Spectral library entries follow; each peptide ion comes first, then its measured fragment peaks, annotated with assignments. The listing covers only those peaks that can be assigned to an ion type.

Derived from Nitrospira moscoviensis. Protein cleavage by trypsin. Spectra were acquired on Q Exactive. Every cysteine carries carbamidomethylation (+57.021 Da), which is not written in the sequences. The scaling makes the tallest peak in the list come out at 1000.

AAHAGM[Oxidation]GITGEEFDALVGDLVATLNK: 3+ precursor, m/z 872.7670
185.127 / 79 [int(AL)]
185.164 / 93 [int(LV-CO)]
187.071 / 197 [int(GE)]
213.159 / 90 [int(LV)]
244.130 / 135 [y2-NH3]
261.155 / 485 [y2]
263.101 / 206 [int(FD)]
272.124 / 132 [int(VGD)]
280.139 / 95 [b3]
286.139 / 178 [int(GDL)]
288.116 / 141 [int(TGE)]
300.155 / 79 [int(DAL)]
334.139 / 160 [int(FDA)]
351.178 / 130 [b4]
357.211 / 119 [y3-NH3]
374.133 / 87 [int(EFD-H2O)]
374.239 / 208 [y3]
385.208 / 175 [int(LVGD)]
392.142 / 74 [int(EFD)]
400.220 / 85 [int(ATLN)]
413.695 / 89 [b9(2+)]
417.161 / 128 [int(TGEE)]
475.287 / 437 [y4]
506.728 / 121 [b11(2+)]
546.323 / 531 [y5]
555.235 / 140 [b6]
571.250 / 146 [b12(2+)]
612.252 / 86 [b7]
645.392 / 166 [y6]
661.340 / 76 [b8-CH4SO]
693.288 / 90 [b14-H2O(2+)]
693.791 / 97 [b14-H2O(2+) iso1]
697.339 / 151 [a8]
702.297 / 255 [b14(2+)]
725.338 / 488 [b8]
737.820 / 152 [b15(2+)]
758.476 / 180 [y7]
808.376 / 205 [b9-H2O]
826.388 / 225 [b9]
883.404 / 109 [b10]
912.510 / 73 [y9-H2O]
930.524 / 1000 [y9]
1012.455 / 209 [b11]
1029.589 / 520 [y10]
1141.486 / 200 [b12]
1403.587 / 91 [b14]
1474.623 / 112 [b15]
ID confidence: secure